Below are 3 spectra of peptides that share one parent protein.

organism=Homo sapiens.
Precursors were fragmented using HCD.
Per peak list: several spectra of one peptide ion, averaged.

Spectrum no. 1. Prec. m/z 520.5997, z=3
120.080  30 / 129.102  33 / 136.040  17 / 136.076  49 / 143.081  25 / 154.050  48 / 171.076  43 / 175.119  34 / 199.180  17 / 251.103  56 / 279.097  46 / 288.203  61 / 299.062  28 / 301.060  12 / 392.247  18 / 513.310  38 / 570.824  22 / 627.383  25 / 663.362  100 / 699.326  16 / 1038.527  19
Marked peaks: y1 +R 175.119 | y2 +L 288.203 | y5 +PLE 627.383 | y6 2+ +R 392.247 | y8 2+ +LE 513.310 | y9 2+ +D 570.824 | y11 2+ +GQ 663.362 | b2-CH4SO 171.076
Peptide: SM[+15.9949]GQDLERPLELR
Confidence: near certain

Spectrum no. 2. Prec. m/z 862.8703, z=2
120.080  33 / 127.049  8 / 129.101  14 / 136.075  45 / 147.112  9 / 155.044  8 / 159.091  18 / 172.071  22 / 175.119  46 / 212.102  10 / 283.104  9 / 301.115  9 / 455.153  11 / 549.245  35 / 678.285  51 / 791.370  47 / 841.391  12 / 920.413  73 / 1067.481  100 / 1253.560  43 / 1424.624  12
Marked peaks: y1 +R 175.119 | y4 +MNE 549.245 | y5 +E 678.285 | y6 +I 791.370 | y7 +E 920.413 | y8 +F 1067.481 | y9 +W 1253.560 | y11 +GN 1424.624 | b2 +GN 172.071 | b3 +E 301.115 | b2-NH3 155.044 | b3-H2O 283.104 | b5-NH3 455.153 | F immonium 120.080 | W immonium 159.091
Peptide: GNEGNWFEIEMNER
Confidence: near certain

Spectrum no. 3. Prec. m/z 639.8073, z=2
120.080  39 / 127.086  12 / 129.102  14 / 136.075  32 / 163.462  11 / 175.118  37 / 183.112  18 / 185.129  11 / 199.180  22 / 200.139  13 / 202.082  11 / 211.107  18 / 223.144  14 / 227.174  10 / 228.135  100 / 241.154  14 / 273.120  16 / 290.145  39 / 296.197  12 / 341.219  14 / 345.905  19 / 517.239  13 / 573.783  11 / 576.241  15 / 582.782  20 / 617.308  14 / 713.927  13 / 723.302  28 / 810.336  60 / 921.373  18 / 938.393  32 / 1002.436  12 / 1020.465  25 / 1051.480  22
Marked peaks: y1 +R 175.118 | y2 +D 290.145 | y5 +GND 576.241 | y6 +F 723.302 | y7 +S 810.336 | y8 +Q 938.393 | y9 +I 1051.480 | b2 +IN 228.135 | b3 +I 341.219 | y2-NH3 273.120 | y8-NH3 921.373 | y9-H2O 2+ 517.239 | b2-NH3 211.107 | a2 200.139 | F immonium 120.080
Peptide: INIQSFGNDDR
Confidence: near certain

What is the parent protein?
Desmoglein-1 (DSG1, Q02413).

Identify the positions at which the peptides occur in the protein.
SMGQDLERPLELR (132-144), GNEGNWFEIEMNER (312-325), INIQSFGNDDR (481-491).

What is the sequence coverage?
4%, that is 38 of 1049 residues.